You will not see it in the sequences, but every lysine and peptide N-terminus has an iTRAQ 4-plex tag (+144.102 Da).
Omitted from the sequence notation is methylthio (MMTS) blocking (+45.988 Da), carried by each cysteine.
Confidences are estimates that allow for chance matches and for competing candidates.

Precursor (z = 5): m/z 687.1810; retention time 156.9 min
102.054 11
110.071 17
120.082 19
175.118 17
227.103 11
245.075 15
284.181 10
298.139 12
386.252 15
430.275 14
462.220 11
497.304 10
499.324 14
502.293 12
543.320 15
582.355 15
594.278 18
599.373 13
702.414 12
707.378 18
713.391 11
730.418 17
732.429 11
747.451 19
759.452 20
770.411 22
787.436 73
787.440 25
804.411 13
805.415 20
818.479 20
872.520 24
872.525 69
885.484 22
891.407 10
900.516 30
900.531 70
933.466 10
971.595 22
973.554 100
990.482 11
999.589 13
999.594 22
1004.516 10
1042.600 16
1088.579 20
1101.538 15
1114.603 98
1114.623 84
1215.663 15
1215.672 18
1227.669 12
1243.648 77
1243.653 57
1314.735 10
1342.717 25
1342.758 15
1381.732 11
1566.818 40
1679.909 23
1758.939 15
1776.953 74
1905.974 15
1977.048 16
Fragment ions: 102.054 -> immonium E; 110.071 -> immonium H; 120.082 -> immonium F; 175.118 -> y1; 227.103 -> EP internal; 245.075 -> DE internal; 298.139 -> AEP internal; 430.275 -> y4; 582.355 -> b4-NH3; 599.373 -> b4; 713.391 -> b5-NH3; 730.418 -> b5; 747.451 -> y7; 770.411 -> b6-NH3; 787.436 -> b6; 872.525 -> a7; 900.516 -> b7; 971.595 -> a8; 973.554 -> y9; 999.589 -> b8; 1088.579 -> y10; 1114.623 -> b9; 1215.663 -> a10; 1227.669 -> y11-NH3; 1243.653 -> b10; 1314.735 -> a11; 1342.717 -> b11; 1381.732 -> y12; 1566.818 -> y15; 1679.909 -> y16; 1758.939 -> y17-H2O; 1776.953 -> y17; 1905.974 -> y18; 1977.048 -> y19
Top hit: RLQGMGLVDEVLAEPLGGAHRDPEAVFALAR, 99%
PTMs: only the fixed ones | Chemical formula: C148[13C]3H247N44[15N]O44S | Calculated mass: 3430.8265 Da | Precursor mass error: +12.3 ppm | Intensity explained: 59% | Protein's organism: Acidithiobacillus ferrooxidans | Neutral mass: 3430.869 Da

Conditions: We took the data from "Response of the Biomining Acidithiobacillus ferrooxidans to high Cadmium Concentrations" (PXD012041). Organism: Acidithiobacillus ferrooxidans ATCC 53993. Cells washed, sonicated; proteins precipitated, reduced (TCEP), alkylated (MMTS), trypsin-digested, iTRAQ 4-plex labelled (114 control, 115 adapted 100 mM CdSO4, 116 75 mM CdSO4 shock), pooled; nanoLC C18 250 min gradient, TripleTOF 5600 IDA. The sample: strain: ATCC 53993; material: cells; itraq mix: control (114), adapted to 100 mM CdSO4 (115), 60 min shock in 75 mM CdSO4 (116). The protease here was trypsin. Spectra from TripleTOF 5600.